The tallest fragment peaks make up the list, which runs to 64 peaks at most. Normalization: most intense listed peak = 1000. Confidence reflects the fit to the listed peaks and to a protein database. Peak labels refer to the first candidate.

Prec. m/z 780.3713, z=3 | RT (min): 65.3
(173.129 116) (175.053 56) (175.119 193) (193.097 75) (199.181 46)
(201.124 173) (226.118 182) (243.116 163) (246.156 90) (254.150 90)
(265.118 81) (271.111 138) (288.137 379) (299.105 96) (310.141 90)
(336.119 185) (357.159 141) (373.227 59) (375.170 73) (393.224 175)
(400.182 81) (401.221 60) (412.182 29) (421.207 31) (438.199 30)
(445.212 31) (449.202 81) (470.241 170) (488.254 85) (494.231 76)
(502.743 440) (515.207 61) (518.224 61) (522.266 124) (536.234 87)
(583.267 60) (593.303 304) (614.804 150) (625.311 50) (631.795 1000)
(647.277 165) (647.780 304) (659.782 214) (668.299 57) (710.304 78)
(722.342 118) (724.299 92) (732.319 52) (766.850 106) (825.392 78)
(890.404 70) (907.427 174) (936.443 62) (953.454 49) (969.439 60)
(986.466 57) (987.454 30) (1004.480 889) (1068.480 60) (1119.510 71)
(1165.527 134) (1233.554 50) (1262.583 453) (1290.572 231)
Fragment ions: internal IS-CO (173.13), b2+ (175.05), y1+ (175.12), internal IS (201.12), internal PQ (226.12), y2+ (246.16), b3+ (288.14), internal GYD (336.12), a4+ (373.23), y3+ (393.22), internal DIGN (400.18), b4+ (401.22), internal PQGE (412.18), internal SLGY (421.21), y8-H2O++ (445.21), internal LGYD (449.20), b5-H2O+ (470.24), b5+ (488.25), y9-NH3++ (494.23), y9++ (502.74), y4+ (522.27), y5+ (593.30), y6+ (722.34), y8-NH3+ (890.40), y8+ (907.43), b9+ (936.44), y9-H2O+ (986.47), y9-NH3+ (987.45), y9+ (1004.48), y10+ (1119.51), y11+ (1233.55), y12+ (1290.57)
Candidate sequences: {"ACLISLGYDIGNDPQGEAEFAR": "firm, 99%"}
Mods: none
Calculated mass: 2338.0900 Da
Precursor error: +0.9 ppm
Matched intensity: 53%
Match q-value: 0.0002
Neutral mass: 2338.092 Da
Order taken from the database: A1-C2, L6-D9, Q15-G16

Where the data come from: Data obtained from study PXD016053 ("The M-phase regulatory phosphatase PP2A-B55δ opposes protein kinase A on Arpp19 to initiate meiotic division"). The biological material was derived from Xenopus laevis. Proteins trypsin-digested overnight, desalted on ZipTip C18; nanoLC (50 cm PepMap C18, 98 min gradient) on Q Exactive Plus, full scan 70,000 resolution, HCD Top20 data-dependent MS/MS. Enzymatic digestion was performed using trypsin. Instrument used: Q Exactive Plus.